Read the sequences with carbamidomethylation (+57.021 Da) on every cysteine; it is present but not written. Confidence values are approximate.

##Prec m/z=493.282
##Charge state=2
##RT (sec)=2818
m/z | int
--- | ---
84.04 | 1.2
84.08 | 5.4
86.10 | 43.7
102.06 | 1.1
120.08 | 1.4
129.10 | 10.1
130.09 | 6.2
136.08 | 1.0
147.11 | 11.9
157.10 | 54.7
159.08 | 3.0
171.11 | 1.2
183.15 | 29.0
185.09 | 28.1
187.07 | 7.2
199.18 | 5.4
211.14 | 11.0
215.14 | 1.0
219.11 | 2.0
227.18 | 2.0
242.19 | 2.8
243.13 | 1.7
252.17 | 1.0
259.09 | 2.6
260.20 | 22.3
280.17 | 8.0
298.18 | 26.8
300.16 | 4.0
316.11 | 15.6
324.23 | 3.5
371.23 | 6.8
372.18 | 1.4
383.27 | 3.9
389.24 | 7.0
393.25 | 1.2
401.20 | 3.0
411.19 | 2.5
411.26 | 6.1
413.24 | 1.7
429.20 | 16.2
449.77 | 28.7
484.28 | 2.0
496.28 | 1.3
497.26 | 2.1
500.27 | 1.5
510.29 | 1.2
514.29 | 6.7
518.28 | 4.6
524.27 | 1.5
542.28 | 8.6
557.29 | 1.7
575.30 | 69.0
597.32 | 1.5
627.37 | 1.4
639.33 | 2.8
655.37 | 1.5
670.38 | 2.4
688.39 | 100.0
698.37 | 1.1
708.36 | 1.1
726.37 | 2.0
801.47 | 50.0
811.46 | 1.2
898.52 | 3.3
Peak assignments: {"E-H2O immonium": 84.04, "K-NH3 immonium": 84.08, "L/I immonium": 86.10, "E immonium": 102.06, "y1-H2O": 129.10, "y1-NH3": 130.09, "y1": 147.11, "a2": 157.10, "GE-CO internal": 159.08, "LG internal": 171.11, "PI-CO internal": 183.15, "b2": 185.09, "GE internal": 187.07, "IL-CO internal": 199.18, "PI internal": 211.14, "EL-CO internal": 215.14, "IL internal": 227.18, "y2-H2O": 242.19, "EL internal": 243.13, "EE internal": 259.09, "y2": 260.20, "b3-H2O": 280.17, "b3": 298.18, "LGE internal": 300.16, "GEE internal": 316.11, "PIL internal": 324.23, "y3-H2O": 371.23, "EEL internal": 372.18, "a4": 383.27, "y3": 389.24, "b4-H2O": 393.25, "b4": 411.26, "ILGE internal": 413.24, "LGEE internal": 429.20, "y8(2+)": 449.77, "precursor-H2O(2+)": 484.28, "y4-H2O": 500.27, "PILGE internal": 510.29, "y4": 518.28, "y5-H2O": 557.29, "y5": 575.30, "b6": 597.32, "PILGEE internal": 639.33, "y6-H2O": 670.38, "y6": 688.39, "a7": 698.37, "b7-H2O": 708.36, "b7": 726.37, "y7": 801.47, "y8": 898.52}
ID: SPILGEELK (prob. 99%)
Modifications: none | Elemental formula: C44H76N10O15 | Calculated monoisotopic mass: 984.5492 Da | Bonds covered: 8 of 8 | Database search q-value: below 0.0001 | Measured neutral mass: 984.549 Da | Residues whose order the peaks leave open: none

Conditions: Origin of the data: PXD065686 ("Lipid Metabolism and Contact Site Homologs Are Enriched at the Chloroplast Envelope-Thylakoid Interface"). Biological source: Lathyrus oleraceus. Sample conditions: material: chloroplast membrane fraction; extract: sucrose gradient membrane fraction, in-gel tryptic digest. Digestion protease: trypsin. Measurements were performed with Orbitrap Eclipse as the instrument.